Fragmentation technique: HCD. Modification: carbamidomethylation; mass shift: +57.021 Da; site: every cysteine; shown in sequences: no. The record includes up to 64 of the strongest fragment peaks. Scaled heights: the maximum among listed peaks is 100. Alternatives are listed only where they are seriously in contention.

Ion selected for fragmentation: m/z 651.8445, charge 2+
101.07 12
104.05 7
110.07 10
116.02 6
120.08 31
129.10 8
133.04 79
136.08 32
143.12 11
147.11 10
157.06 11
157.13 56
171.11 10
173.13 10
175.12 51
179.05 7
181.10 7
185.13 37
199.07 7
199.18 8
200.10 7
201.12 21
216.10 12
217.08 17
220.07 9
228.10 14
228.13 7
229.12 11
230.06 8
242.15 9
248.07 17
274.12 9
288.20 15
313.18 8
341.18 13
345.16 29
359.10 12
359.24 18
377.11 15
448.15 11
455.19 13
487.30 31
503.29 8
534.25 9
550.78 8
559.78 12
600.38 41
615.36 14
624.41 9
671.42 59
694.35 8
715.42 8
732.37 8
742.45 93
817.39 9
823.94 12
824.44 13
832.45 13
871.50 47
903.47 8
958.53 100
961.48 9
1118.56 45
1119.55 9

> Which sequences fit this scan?
ALCSEAALQAIR
Probability correct: 99%

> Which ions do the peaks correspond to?
101.07 = imm. Q; 133.04 = imm. C(cam); 157.13 = a2; 175.12 = y1; 185.13 = b2; 199.07 = internal SE-H2O; 200.10 = internal QA; 217.08 = internal SE; 220.07 = internal CS-CO; 230.06 = internal CS-H2O; 242.15 = internal LQ; 248.07 = internal CS; 274.12 = internal LC; 288.20 = y2; 313.18 = internal ALQ; 345.16 = b3; 359.10 = internal CSE-H2O; 359.24 = y3; 377.11 = internal CSE; 448.15 = internal CSEA; 487.30 = y4; 550.78 = y10-H2O(2+); 559.78 = y10(2+); 600.38 = y5; 671.42 = y6; 742.45 = y7; 871.50 = y8; 958.53 = y9; 1118.56 = y10

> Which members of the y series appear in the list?
y1, y2, y3, y4, y5, y6, y7, y8, y9 and y10.

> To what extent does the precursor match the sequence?
The theoretical m/z is 651.8454, which gives an error of -1.3 ppm.

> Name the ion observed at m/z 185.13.
m/z 185.13 is labelled b2, which refers to the first 2 residues (AL), charge 1+.